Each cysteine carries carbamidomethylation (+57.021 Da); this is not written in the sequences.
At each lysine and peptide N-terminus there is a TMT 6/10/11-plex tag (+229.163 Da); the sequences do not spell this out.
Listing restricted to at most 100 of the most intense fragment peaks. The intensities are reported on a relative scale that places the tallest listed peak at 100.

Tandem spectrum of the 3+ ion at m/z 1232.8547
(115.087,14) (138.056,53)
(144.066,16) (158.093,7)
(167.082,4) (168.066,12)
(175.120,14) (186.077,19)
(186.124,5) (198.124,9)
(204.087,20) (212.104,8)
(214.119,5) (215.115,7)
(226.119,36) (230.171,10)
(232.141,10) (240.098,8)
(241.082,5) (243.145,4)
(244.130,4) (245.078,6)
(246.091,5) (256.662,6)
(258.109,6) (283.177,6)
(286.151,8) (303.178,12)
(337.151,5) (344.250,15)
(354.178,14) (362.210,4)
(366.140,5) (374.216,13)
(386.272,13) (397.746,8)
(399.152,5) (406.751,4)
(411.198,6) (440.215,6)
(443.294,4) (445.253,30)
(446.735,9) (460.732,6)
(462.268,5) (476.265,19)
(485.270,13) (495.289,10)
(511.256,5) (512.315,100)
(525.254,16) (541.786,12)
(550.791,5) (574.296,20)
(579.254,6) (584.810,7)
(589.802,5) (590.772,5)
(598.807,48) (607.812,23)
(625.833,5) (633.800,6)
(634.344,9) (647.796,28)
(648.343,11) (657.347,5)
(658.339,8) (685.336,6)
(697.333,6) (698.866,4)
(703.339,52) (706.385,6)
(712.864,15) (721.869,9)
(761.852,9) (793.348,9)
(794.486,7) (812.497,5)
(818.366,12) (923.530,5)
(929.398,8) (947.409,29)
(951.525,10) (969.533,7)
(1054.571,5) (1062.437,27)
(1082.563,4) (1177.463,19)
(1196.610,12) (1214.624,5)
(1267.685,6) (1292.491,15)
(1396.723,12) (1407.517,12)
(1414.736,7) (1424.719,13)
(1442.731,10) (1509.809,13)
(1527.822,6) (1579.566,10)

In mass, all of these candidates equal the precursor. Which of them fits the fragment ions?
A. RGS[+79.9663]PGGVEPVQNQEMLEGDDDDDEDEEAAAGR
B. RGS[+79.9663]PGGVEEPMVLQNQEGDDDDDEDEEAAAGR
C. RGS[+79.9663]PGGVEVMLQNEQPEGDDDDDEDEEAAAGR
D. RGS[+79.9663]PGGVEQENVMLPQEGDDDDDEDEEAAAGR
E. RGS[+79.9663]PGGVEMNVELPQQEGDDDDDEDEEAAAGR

Selected: E, RGS[+79.9663]PGGVEMNVELPQQEGDDDDDEDEEAAAGR. How many b and y ions match? 20 for A, 20 for B, 20 for C, 20 for D and 24 for E.

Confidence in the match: 0.99
Assignments: 158.093 y1-NH3; 175.120 y1; 186.124 int NV-CO; 198.124 int PQ-CO; 212.104 int PGG; 214.119 int NV; 215.115 y2-NH3; 226.119 int PQ; 230.171 intact tag; 232.141 y2; 240.098 int QE-H2O; 245.078 int DE; 246.091 int MN; 256.662 b3-H3PO4++; 258.109 int QE; 286.151 y3-NH3; 303.178 y3; 354.178 b4++; 362.210 b6-H3PO4++; 374.216 y4; 386.272 b1; 411.198 b6++; 440.215 int PGGVE; 443.294 b2; 445.253 y5; 460.732 b7++; 476.265 b8-H3PO4++; 512.315 b3-H3PO4; 525.254 b8++; 541.786 b9-H3PO4++; 574.296 y6; 590.772 b9++; 598.807 b10-H3PO4++; 647.796 b10++; 648.343 b11-H3PO4++; 697.333 b11++; 703.339 y7; 712.864 b12-H3PO4++; 761.852 b12++; 818.366 y8; 929.398 y9-H2O; 947.409 y9; 951.525 b8-H3PO4; 1062.437 y10; 1082.563 b9-H3PO4; 1177.463 y11; 1196.610 b10-H3PO4; 1292.491 y12; 1407.517 y13; 1424.719 b12-H3PO4; 1579.566 y15